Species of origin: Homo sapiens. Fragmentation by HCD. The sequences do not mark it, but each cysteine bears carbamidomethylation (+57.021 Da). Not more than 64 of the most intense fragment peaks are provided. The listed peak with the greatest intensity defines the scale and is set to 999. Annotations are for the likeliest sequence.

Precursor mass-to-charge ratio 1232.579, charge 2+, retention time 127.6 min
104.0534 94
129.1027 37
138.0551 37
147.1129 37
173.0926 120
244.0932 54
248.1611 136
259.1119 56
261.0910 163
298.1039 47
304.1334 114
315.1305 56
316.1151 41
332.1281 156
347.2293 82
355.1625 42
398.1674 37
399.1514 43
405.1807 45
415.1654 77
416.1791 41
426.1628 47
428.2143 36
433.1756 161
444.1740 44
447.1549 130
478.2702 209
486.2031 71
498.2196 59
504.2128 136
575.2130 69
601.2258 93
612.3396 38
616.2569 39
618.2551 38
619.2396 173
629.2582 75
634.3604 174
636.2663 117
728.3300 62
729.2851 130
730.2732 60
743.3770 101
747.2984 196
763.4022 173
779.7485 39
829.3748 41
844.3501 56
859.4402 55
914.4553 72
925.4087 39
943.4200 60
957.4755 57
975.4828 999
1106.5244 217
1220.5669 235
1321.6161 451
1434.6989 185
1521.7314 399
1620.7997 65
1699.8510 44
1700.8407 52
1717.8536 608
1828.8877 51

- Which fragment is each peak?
  y(1)+ at 147.1129, y(2)+ at 248.1611, y(3)+ at 347.2293, y(4)+ at 478.2702, y(6)+ at 634.3604, y(7)+ at 763.4022, y(9)+ at 975.4828, y(10)+ at 1106.5244, y(11)+ at 1220.5669, y(12)+ at 1321.6161, y(13)+ at 1434.6989, y(14)+ at 1521.7314, y(15)+ at 1620.7997, y(16)+ at 1717.8536, b(2)+ at 173.0926, b(3)+ at 304.1334, b(4)+ at 433.1756, b(5)+ at 504.2128, b(6)+ at 619.2396, b(7)+ at 747.2984, b(8)+ at 844.3501, b(9)+ at 943.4200, y(1)-H2O+ at 129.1027, y(9)-H2O+ at 957.4755, y(16)-H2O+ at 1699.8510, y(16)-NH3+ at 1700.8407, y(17)-NH3+ at 1828.8877, y(17)-H2O++ at 914.4553, b(4)-H2O+ at 415.1654, b(5)-H2O+ at 486.2031, b(6)-H2O+ at 601.2258, b(7)-H2O+ at 729.2851, b(7)-NH3+ at 730.2732, b(9)-H2O+ at 925.4087, a(4)+ at 405.1807, internal DQ at 244.0932, internal ME at 261.0910, internal EAD-H2O at 298.1039, internal ADQ at 315.1305, internal EAD at 316.1151, internal AME at 332.1281, internal PDEG at 399.1514, internal EADQ at 444.1740, internal MEAD at 447.1549, internal PDEGV at 498.2196, internal PVSLTN at 612.3396, internal PDEGVM at 629.2582, immonium M at 104.0534

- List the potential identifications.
  TAMEADQPVSLTNMPDEGVMVTK
Chance of being right: 0.99
Lower-ranked matches: none found

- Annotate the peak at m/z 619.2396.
  m/z 619.2396, ion b(6)+, the first 6 residues (TAMEAD), charge 1+.